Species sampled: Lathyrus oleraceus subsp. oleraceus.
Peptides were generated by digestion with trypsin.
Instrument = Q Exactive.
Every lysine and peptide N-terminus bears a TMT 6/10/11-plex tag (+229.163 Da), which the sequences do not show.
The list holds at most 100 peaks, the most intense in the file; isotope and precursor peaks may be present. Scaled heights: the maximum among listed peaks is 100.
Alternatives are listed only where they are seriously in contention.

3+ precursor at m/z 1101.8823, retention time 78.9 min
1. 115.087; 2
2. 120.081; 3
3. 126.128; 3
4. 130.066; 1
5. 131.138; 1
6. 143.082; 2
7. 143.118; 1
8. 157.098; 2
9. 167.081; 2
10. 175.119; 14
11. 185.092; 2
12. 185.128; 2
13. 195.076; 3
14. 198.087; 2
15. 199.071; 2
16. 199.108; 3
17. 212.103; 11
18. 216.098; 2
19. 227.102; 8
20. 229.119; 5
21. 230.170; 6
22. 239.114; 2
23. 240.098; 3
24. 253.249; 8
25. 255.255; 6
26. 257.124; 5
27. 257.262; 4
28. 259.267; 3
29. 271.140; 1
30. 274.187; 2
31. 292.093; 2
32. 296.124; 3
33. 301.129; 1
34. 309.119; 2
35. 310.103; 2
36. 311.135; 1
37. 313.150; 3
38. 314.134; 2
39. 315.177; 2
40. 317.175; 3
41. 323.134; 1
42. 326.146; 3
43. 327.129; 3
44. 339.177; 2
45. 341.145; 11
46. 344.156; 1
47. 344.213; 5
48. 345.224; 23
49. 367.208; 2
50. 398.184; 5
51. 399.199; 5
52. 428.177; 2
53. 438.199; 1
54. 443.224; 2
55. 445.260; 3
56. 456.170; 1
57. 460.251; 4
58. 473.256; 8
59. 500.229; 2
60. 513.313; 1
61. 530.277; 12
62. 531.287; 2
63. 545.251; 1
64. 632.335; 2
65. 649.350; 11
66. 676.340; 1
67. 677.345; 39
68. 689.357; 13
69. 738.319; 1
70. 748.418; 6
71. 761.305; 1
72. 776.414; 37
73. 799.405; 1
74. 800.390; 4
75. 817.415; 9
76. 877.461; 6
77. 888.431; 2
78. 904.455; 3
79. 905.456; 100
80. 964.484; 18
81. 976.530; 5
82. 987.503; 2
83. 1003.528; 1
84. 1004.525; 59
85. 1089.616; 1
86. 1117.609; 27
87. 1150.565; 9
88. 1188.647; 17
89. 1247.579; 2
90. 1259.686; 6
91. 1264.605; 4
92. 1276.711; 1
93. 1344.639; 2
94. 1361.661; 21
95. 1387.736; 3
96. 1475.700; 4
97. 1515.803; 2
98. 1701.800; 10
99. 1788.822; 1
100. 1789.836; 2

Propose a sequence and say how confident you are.
1) NEGFVEVLAAQQSPENPNWFQGTADAVR | 0.99

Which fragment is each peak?
int(AA-CO) = 115.087 | immonium F = 120.081 | tag reporter = 126.128 | tag reporter = 131.138 | int(AA) = 143.082 | int(SP-CO) = 157.098 | int(SP-H2O) = 167.081 | y1 = 175.119 | int(SP) = 185.092 | int(LA) = 185.128 | int(QS-H2O) = 198.087 | int(PE-CO) = 199.108 | int(NP) = 212.103 | int(QS) = 216.098 | int(PE) = 227.102 | int(VE) = 229.119 | intact tag = 230.170 | int(QQ) = 257.124 | int(AAQ) = 271.140 | y2 = 274.187 | int(SPE-H2O) = 296.124 | int(NW) = 301.129 | int(QSP) = 313.150 | int(SPE) = 314.134 | int(PEN-H2O) = 323.134 | int(NPN) = 326.146 | int(PEN) = 341.145 | int(QQS) = 344.156 | b1 = 344.213 | y3 = 345.224 | int(PNW) = 398.184 | int(AAQQ) = 399.199 | int(SPEN) = 428.177 | int(PENP) = 438.199 | y4-NH3 = 443.224 | a2 = 445.260 | y4 = 460.251 | b2 = 473.256 | b3 = 530.277 | int(PNWF) = 545.251 | y6 = 632.335 | a4 = 649.350 | b4 = 677.345 | y7 = 689.357 | int(PENPNW) = 738.319 | a5 = 748.418 | b5 = 776.414 | y8-H2O = 799.405 | y8-NH3 = 800.390 | y8 = 817.415 | a6 = 877.461 | b6-NH3 = 888.431 | b6 = 905.456 | y9 = 964.484 | a7 = 976.530 | b7-NH3 = 987.503 | b7 = 1004.525 | a8 = 1089.616 | b8 = 1117.609 | y10 = 1150.565 | b9 = 1188.647 | y11-NH3 = 1247.579 | b10 = 1259.686 | y11 = 1264.605 | y12-NH3 = 1344.639 | y12 = 1361.661 | b11 = 1387.736 | y13 = 1475.700 | b12 = 1515.803 | y15 = 1701.800 | y16 = 1788.822 | y16 iso1 = 1789.836